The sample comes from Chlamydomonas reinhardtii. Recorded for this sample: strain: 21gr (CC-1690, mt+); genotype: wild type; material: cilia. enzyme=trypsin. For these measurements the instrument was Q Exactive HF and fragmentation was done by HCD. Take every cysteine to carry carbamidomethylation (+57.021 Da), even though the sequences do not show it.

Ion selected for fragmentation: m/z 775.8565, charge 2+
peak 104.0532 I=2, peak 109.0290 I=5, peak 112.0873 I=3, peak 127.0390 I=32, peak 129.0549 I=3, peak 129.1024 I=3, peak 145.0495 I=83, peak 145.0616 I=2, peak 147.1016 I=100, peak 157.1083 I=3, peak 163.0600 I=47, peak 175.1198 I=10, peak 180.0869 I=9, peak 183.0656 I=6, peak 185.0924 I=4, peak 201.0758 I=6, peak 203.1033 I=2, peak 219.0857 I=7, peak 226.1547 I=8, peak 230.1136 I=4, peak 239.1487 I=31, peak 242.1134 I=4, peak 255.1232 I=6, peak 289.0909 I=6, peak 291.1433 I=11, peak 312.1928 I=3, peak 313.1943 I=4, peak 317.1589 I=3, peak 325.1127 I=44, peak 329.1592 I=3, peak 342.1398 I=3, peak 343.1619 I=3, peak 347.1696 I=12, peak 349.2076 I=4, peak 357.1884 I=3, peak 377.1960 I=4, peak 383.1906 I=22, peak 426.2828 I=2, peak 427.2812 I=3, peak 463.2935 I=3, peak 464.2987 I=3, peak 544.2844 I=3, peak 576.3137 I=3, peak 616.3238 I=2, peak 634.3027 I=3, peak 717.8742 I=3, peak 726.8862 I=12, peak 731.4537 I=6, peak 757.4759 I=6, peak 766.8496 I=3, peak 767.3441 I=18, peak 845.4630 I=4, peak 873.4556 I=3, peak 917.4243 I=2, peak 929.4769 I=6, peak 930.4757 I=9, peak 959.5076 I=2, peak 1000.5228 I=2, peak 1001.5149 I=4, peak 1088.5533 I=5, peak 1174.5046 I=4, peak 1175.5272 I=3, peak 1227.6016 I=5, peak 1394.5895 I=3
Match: RAELASCEQEMAR
Assignment confidence: probable, 90%
Could also be: none
Elemental formula: C60H103N21O23S2; Precursor mass error: +0.5 ppm; Backbone bonds with an ion: 5 of 12; Precursor neutral mass: 1549.698 Da
Fragment annotation: 175.12 y1, 377.20 y3, 634.30 y5, 1394.59 y12, 357.19 b3, 917.42 b8, 1174.50 b10, 157.11 y1-H2O, 766.85 precursor-H2O^2, 767.34 precursor-NH3^2, 104.05 Imm-M, 112.09 Imm-R-NH3